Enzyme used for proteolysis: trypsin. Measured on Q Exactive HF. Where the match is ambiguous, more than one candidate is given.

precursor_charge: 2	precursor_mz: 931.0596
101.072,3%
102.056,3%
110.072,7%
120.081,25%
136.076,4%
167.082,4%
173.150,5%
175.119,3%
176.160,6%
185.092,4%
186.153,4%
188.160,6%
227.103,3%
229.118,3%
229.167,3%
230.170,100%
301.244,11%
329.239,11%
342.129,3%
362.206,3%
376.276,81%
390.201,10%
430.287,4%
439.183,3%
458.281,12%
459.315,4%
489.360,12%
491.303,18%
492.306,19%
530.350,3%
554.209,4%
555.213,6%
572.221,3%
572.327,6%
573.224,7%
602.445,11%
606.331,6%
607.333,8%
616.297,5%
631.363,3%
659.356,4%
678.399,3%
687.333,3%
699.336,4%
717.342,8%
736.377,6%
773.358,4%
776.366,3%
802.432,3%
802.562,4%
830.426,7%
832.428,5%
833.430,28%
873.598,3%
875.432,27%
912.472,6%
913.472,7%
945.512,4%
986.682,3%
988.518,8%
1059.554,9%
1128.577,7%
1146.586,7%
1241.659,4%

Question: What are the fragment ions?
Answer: 102.056 (immonium E) | 230.170 (tag ion) | 301.244 (a_1) | 329.239 (b_1) | 376.276 (y_1) | 430.287 (a_2) | 458.281 (b_2) | 489.360 (y_2) | 572.327 (b_3) | 602.445 (y_3) | 631.363 (a_4) | 659.356 (b_4) | 802.562 (y_5) | 873.598 (y_6) | 875.432 (b_6) | 986.682 (y_7) | 988.518 (b_7) | 1059.554 (b_8) | 1128.577 (b_9-H2O) | 1146.586 (b_9) | 1241.659 (b_10-H2O)

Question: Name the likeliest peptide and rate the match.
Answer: (tmt)-VENSTDLASILIK(tmt)
Posterior probability: 0.99

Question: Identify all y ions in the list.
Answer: y1, y2, y3, y5, y6 and y7.

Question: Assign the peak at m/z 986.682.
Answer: Peak at m/z 986.682, assigned y_7: the last 7 residues (LASILIK), charge 1+.

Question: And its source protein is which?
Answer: Titin (Ttn, A2ASS6), residues 28710 to 28722.

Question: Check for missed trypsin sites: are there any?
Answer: None present.